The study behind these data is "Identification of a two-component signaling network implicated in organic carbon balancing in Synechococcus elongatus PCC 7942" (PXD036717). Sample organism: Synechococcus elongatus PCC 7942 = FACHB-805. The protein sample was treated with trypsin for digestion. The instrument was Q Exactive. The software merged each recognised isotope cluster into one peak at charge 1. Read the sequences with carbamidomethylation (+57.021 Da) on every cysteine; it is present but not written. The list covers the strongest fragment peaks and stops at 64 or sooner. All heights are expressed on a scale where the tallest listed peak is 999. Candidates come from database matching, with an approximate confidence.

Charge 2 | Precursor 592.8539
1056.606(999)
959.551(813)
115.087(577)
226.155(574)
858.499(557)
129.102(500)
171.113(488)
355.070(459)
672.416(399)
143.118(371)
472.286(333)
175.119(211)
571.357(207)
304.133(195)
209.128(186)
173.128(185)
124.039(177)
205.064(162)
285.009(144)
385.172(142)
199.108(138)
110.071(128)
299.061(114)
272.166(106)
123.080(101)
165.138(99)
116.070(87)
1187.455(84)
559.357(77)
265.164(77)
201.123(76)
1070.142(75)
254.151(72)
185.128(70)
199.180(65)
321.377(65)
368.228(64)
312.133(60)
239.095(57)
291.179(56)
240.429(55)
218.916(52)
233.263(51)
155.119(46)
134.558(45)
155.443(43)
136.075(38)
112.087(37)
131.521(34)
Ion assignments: 112.087 (R-NH3 immonium), 175.119 (y1), 209.128 (b2-NH3), 226.155 (b2), 385.172 (internal PTGE), 559.357 (y5), 858.499 (y8), 959.551 (y9), 1056.606 (y10)
Call: KPTGEILAISR (prob. 99%)
Mods: none
Monoisotopic mass: 1183.6925 Da
Bonds covered: 5 of 10
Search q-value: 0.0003
Precursor neutral mass: 1183.693 Da
Order not fixed by the main ion series: G4-I6, L7-S10